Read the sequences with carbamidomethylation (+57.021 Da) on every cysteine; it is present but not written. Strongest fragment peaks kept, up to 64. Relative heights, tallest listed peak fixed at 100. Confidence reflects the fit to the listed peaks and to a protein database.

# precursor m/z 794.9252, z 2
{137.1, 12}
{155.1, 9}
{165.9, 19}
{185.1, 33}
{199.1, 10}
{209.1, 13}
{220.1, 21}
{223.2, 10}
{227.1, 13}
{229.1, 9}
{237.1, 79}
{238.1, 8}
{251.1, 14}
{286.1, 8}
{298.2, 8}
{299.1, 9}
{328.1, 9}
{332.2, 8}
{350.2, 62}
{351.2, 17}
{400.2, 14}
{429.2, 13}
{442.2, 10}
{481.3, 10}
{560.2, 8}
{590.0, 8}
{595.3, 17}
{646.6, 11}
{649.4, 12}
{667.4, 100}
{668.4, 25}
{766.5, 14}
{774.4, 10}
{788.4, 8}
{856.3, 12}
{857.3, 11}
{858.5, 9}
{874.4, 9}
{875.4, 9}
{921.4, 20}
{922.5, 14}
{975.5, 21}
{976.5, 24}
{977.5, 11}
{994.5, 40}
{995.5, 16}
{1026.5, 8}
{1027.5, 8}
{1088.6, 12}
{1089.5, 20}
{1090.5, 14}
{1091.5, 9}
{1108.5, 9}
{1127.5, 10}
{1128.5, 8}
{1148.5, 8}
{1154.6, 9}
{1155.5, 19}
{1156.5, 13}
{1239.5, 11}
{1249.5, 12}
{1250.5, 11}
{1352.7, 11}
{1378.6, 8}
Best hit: VHLMNPMVPGLTGSK[Label:13C(6)15N(2)]
Probability: 99%
PTMs: a heavy SILAC label on K15; Formula: C63[13C]6H117N17[15N]2O19S2; Calculated monoisotopic mass: 1587.8357 Da; Precursor error: +0.1 ppm; Cleavages seen: 9 of 14; Protein: Tyrosine--tRNA ligase, cytoplasmic (YARS1, P54577); Position in protein: 208-222; Protein's organism: Homo sapiens; Precursor neutral mass: 1587.836 Da; Order not fixed by the main ion series: V1-H2, P6-M7, P9-L11, G13-S14
Labelled peaks:
155.1 → y1
299.1 → y3
400.2 → y4
667.4 → y7
766.5 → y8
994.5 → y10
1108.5 → y11
1239.5 → y12
1352.7 → y13
237.1 → b2
350.2 → b3
481.3 → b4
595.3 → b5
137.1 → y1-H2O
649.4 → y7-H2O
976.5 → y10-H2O
332.2 → b3-H2O
209.1 → a2
351.2 → b3 iso1
668.4 → y7 iso1
995.5 → y10 iso1

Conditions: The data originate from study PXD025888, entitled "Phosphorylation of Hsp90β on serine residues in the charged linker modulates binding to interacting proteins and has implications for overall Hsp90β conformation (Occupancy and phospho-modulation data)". The sample was sourced from Homo sapiens. Note that the instrument was Orbitrap Fusion. Low-resolution MS/MS; allow 0.5 m/z on fragment masses.